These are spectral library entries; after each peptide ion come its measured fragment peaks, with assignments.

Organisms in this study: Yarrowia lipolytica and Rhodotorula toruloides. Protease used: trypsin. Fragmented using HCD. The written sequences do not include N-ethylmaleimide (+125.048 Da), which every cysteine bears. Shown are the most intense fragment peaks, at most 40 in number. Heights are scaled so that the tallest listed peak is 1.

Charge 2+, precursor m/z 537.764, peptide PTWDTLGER
136.076|0.02
159.092|0.13 (immonium W)
171.113|0.34 (a2)
175.119|0.07 (y1)
178.315|0.02
181.097|0.04 (b2-H2O)
199.108|0.28 (b2)
260.139|0.03 (internal TW-CO)
288.135|0.03 (internal TW)
302.114|0.01 (internal WD)
344.157|0.01 (y3-NH3)
361.183|0.09 (y3)
367.176|0.06 (b3-H2O)
385.188|0.02 (b3)
403.162|0.02 (internal TWD)
430.201|0.05 (y7-NH3^2+)
438.716|0.01 (y7^2+)
443.225|0.01
472.218|0.01 (a4)
474.268|0.07 (y4)
489.239|0.02 (y8^2+)
500.216|0.06 (b4)
520.252|0.01
528.288|0.01
528.760|0.08 (parent-H2O^2+)
575.315|0.27 (y5)
583.254|0.01 (b5-H2O)
601.258|0.01 (b5)
672.333|0.02 (y6-H2O)
690.342|0.40 (y6)
696.337|0.01 (b6-H2O)
745.408|0.02
858.410|0.03 (y7-H2O)
859.396|0.02 (y7-NH3)
876.420|1.00 (y7)
901.496|0.02
933.438|0.02
959.456|0.06 (y8-H2O)
977.467|0.65 (y8)
987.451|0.10
Estimated confidence: 0.99

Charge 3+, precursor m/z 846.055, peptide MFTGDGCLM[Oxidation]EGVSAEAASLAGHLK
120.081|0.17 (immonium F)
153.458|0.09
178.310|0.47
178.330|0.37
206.100|0.12
239.561|0.11
249.546|0.09
251.122|0.71 (a2)
279.117|0.29 (b2)
372.152|0.10
454.275|0.13 (y4)
525.317|0.15 (y5)
633.235|0.14
668.778|0.16
669.073|0.12
701.391|0.11
707.333|0.12
720.381|0.14 (y15^2+)
725.439|0.30 (y7)
753.354|0.23 (y22^3+)
788.421|0.12
793.896|0.14 (y16^2+)
796.476|0.28 (y8)
818.712|0.14
819.296|0.13 (b7-H2O)
834.054|0.11
850.447|0.21 (y17^2+)
867.509|0.22 (y9)
992.982|0.25 (y19^2+)
996.550|0.32 (y10)
1050.502|0.24 (y20^2+)
1067.606|0.21
1079.005|0.60 (y21^2+)
1097.463|0.13
1129.533|1.00 (y22^2+)
1154.620|0.74 (y12)
1203.079|0.21 (y23^2+)
1292.209|0.13
1310.687|0.19
Estimated confidence: 0.99

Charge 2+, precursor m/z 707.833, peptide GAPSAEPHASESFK
129.101|0.06 (y1-H2O)
130.085|0.04 (y1-NH3)
147.112|0.07 (y1)
157.096|0.04 (internal PS-CO)
167.080|0.04 (internal PS-H2O)
178.319|0.04
185.091|0.09 (internal PS)
235.117|0.04 (internal PH)
238.117|0.09 (internal APS-H2O)
256.128|0.07 (internal APS)
357.177|0.05
366.174|0.03 (b5-H2O)
381.212|0.04 (y3)
385.171|0.22 (internal PSAE)
451.722|0.08 (y8^2+)
485.237|0.04 (a6)
513.230|0.04 (b6)
522.228|0.03 (internal PHASE)
551.760|0.06 (y10^2+)
595.279|0.07 (y11^2+)
597.288|0.08 (y5)
634.800|0.09 (y12-H2O^2+)
643.804|1.00 (y12^2+)
668.322|0.10 (y6)
675.841|0.05
690.332|0.04
698.835|0.03 (parent-H2O^2+)
699.330|0.04
805.385|0.07 (y7)
884.419|0.04 (y8-H2O)
902.436|0.74 (y8)
991.466|0.05
1013.466|0.04 (y9-H2O)
1031.479|0.13 (y9)
1102.518|0.12 (y10)
1103.508|0.03
1154.523|0.03
1189.548|0.15 (y11)
1268.570|0.06
1286.598|0.08 (y12)
Estimated confidence: 0.99

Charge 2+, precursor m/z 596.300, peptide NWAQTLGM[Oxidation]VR
130.065|0.16
136.075|0.09
143.117|0.08 (internal LG-CO)
155.118|0.07
159.091|0.15 (immonium W)
171.112|0.15 (internal LG)
175.119|0.08 (y1)
178.327|0.08
191.118|0.08
203.121|0.11
237.123|0.08
242.150|0.16
256.107|0.11
258.109|0.07
273.135|0.79 (a2)
284.103|0.13 (b2-NH3)
301.130|0.49 (b2)
372.167|0.33 (b3)
478.245|0.27 (y4)
527.329|0.09 (y5-CH4SO)
544.275|0.10
591.329|0.13 (y5)
628.379|0.13 (y6-CH4SO)
655.369|0.07
656.372|0.09
657.366|0.07
692.377|0.38 (y6)
756.436|0.22 (y7-CH4SO)
813.404|0.10
820.435|0.51 (y7)
827.473|0.39 (y8-CH4SO)
834.448|0.09
835.458|0.25
845.428|0.08
891.471|1.00 (y8)
948.545|0.07
958.470|0.08
960.454|0.22
972.508|0.13
1020.577|0.17
Estimated confidence: 0.99

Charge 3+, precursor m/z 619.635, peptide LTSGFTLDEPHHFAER
120.080|0.07 (immonium F)
125.107|0.03
142.122|0.09
152.107|0.04
169.133|0.03
175.118|0.04 (y1)
178.324|0.08
187.143|0.25 (a2)
197.128|0.06 (b2-H2O)
215.138|0.17 (b2)
284.160|0.03 (b3-H2O)
330.165|0.04 (y5^2+)
375.201|0.03 (y3)
398.696|0.03 (y6^2+)
447.222|0.10 (y7^2+)
502.738|0.07 (y8-H2O^2+)
511.744|0.05 (y8^2+)
522.267|0.07 (y4)
542.257|0.08
569.258|0.11 (y9^2+)
569.932|0.05
613.633|0.03 (parent-H2O^3+)
625.800|0.18 (y10^2+)
659.326|0.10 (y5)
676.323|0.36 (y11^2+)
749.856|0.15 (y12^2+)
769.364|0.03 (y13-H2O^2+)
778.368|0.21 (y13^2+)
796.390|0.03 (y6)
812.880|0.09 (y14-H2O^2+)
821.884|1.00 (y14^2+)
854.401|0.03
863.407|0.05 (y15-H2O^2+)
872.407|0.27 (y15^2+)
877.402|0.06
879.427|0.03
893.437|0.23 (y7)
1022.477|0.08 (y8)
1137.505|0.10 (y9)
1250.586|0.04 (y10)
Estimated confidence: 0.99